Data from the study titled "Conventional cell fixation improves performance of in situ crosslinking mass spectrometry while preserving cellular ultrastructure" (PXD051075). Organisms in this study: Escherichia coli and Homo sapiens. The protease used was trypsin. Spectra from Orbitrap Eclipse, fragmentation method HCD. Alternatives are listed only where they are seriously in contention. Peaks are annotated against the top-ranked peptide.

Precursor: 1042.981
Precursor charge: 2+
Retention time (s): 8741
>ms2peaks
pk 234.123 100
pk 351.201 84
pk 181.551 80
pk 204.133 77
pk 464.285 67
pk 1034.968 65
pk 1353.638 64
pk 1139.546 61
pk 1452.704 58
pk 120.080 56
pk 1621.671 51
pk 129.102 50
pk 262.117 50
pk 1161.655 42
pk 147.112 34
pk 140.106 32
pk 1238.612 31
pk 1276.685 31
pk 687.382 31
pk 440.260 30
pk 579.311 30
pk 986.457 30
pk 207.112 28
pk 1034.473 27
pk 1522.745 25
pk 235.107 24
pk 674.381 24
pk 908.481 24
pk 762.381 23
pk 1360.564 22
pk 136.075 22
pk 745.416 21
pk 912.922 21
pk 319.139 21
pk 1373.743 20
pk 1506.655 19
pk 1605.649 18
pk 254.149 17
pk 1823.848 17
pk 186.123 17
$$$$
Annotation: 147.112 (y1); 204.133 (y2); 351.201 (y3); 464.285 (y4); 579.311 (y5); 1161.655 (y9); 1276.685 (y10); 1522.745 (y12); 1823.848 (y15); 262.117 (b2); 319.139 (b3); 1506.655 (b12); 1621.671 (b13); 129.102 (y1-H2O); 186.123 (y2-H2O); 745.416 (y6-H2O); 234.123 (a2); 1034.473 (prec-NH3^2); 120.080 (imm F); 1034.968 (prec-NH3^2 isotope)
Peptide call: NFGEDMDDERLK[Propionyl]DLFGK
Certainty: fairly high
Modifications: propionylation on K12
Intensity explained: 57%
Bond coverage: 10 of 16
Neutral mass: 2083.947 Da
Residues the ladder does not order: N1-F2, E4-D5, M6-D7, E9-K12